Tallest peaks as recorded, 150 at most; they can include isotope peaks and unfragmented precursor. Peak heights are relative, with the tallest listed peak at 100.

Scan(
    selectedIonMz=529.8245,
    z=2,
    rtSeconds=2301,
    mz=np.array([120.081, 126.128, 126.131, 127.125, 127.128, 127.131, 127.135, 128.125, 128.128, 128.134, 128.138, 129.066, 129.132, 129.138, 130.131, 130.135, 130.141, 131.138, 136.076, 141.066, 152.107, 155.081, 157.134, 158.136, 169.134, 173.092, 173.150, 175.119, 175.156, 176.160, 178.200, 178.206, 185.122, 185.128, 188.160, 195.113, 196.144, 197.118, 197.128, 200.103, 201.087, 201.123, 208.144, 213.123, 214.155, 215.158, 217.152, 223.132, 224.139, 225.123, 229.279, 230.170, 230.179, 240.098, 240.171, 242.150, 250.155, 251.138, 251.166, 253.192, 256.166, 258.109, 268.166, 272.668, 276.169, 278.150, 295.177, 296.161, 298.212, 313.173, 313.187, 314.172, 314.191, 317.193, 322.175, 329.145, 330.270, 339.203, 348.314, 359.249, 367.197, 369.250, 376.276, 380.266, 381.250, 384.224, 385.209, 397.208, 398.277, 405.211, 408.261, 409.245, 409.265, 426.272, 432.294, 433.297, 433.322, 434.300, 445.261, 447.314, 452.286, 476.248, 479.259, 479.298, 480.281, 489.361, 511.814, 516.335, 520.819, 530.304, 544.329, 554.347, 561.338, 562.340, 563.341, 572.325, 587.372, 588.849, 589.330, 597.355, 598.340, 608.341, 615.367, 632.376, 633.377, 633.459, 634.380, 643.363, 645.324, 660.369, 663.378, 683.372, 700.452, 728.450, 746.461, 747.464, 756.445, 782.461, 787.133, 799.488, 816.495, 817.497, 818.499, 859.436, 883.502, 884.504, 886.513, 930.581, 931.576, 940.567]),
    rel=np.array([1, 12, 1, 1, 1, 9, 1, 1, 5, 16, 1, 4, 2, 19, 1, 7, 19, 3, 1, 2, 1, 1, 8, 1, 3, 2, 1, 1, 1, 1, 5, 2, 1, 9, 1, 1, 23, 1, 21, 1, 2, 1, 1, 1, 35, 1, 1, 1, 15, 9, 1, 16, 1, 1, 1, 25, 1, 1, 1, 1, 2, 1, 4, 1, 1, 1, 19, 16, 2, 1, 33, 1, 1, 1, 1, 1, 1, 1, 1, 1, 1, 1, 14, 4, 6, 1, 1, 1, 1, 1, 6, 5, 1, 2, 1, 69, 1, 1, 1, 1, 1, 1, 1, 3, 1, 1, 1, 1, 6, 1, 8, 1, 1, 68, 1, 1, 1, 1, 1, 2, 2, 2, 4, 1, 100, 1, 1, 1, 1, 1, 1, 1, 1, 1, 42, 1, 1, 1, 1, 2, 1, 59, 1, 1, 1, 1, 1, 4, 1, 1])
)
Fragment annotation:
| m/z | ion |
|---|---|
| 376.276 | y1 +K[+229.1629] |
| 633.377 | y3 +QE |
| 746.461 | y4 +L |
| 817.497 | y5 +A |
| 242.150 | b2 +LQ |
| 313.187 | b3 +A |
| 426.272 | b4 +L |
| 683.372 | b6 +QE |
| 359.249 | y1-17 |
| 615.367 | y3-18 |
| 728.450 | y4-18 |
| 799.488 | y5-18 |
| 224.139 | b2-18 |
| 225.123 | b2-17 |
| 295.177 | b3-18 |
| 296.161 | b3-17 |
| 408.261 | b4-18 |
| 214.155 | a2 |
| 398.277 | a4 |
| 520.819 | parent-18^2 |
| 157.134 | AL-28 internal |
| 185.128 | AL internal |
| 200.103 | QA internal |
| 240.098 | QE-18 internal |
| 258.109 | QE internal |
| 230.170 | tag ion |
| 126.128 | reporter |
| 126.131 | reporter |
| 127.125 | reporter |
| 127.128 | reporter |
| 127.131 | reporter |
| 127.135 | reporter |
| 128.125 | reporter |
| 128.128 | reporter |
| 128.134 | reporter |
| 128.138 | reporter |
| 129.132 | reporter |
| 129.138 | reporter |
| 130.131 | reporter |
| 130.135 | reporter |
| 130.141 | reporter |
| 131.138 | reporter |
| 158.136 | AL-28 internal iso1 |
| 215.158 | a2 iso1 |
| 314.191 | b3 iso1 |
| 409.265 | b4-18 iso1 |
| 634.380 | y3 iso1 |
| 747.464 | y4 iso1 |
| 818.499 | y5 iso1 |
Peptide: LQALQEK[+229.1629] (85%)
Mods: a TMT 6/10/11-plex tag on K7
Formula: C44[13C]4H84N11[15N]O14
Theoretical neutral mass: 1057.6334 Da
Error: +0.9 ppm
Bonds covered: 4 of 6
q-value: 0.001
Source protein: Protein SREK1IP1 (Srek1ip1, Q4V9W2)
Location: 62-68
Residues whose order the peaks leave open: L1-Q2, Q5-E6

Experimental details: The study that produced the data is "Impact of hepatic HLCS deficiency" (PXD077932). Organism(s): Mus musculus. Liver lysed in 8 M urea/TEAB, digested with LysC and trypsin, TMT 10-plex labelled, basic pH reverse-phase fractionation into 24 fractions, each run 2 h on Easy nLC 1200 with Orbitrap Fusion Lumos, HCD MS2. Sample conditions: run type: fraction series; material: liver; genotype: Hlcs floxed; time: 24 h fasted; tmt mix: eGFP-injected control and iCre-injected Hlcs liver knockout; fraction: 20. The peptides result from digestion with trypsin. Spectra were acquired by HCD fragmentation; the instrument was Orbitrap Fusion Lumos.